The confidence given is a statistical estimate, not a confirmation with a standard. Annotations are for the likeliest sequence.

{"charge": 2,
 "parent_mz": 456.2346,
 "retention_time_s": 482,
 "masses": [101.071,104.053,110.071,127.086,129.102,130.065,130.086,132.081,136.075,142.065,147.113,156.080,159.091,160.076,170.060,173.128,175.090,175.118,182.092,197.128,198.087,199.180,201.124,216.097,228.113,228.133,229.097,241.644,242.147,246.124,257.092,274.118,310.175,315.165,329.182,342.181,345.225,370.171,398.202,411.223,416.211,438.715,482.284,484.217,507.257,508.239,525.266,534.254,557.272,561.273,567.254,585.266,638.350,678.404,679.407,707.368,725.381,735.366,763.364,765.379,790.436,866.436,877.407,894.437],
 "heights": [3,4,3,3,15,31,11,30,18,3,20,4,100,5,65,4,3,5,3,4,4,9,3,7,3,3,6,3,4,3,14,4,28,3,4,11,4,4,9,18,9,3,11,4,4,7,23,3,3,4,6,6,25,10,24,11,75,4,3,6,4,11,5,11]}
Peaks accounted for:
| m/z | ion |
|---|---|
| 147.113 | y1 +K |
| 310.175 | y2 +Y |
| 411.223 | y3 +T |
| 525.266 | y4 +N |
| 638.350 | y5 +L |
| 725.381 | y6 +S |
| 274.118 | b2 +WS |
| 129.102 | y1-H2O |
| 130.086 | y1-NH3 |
| 507.257 | y4-H2O |
| 508.239 | y4-NH3 |
| 707.368 | y6-H2O |
| 484.217 | b4-NH3 |
| 585.266 | b5-NH3 |
| 246.124 | a2 |
| 173.128 | SL-CO internal |
| 198.087 | NT-H2O internal |
| 201.124 | SL internal |
| 216.097 | NT internal |
| 228.133 | LN internal |
| 315.165 | SLN internal |
| 329.182 | LNT internal |
| 416.211 | SLNT internal |
| 136.075 | imm Y |
| 159.091 | imm W |
ID: WSLNTYK
Reliability: 99%
Could also be: none
Mods: none; Molecular formula: C43H62N10O12; Precursor error: -0.2 ppm; Cleavages seen: 6 of 6

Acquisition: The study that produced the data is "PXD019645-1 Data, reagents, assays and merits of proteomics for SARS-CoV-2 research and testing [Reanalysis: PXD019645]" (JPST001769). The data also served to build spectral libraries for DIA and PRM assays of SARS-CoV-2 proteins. Proteolytic enzyme: trypsin. The measurements were made on Orbitrap Fusion Lumos.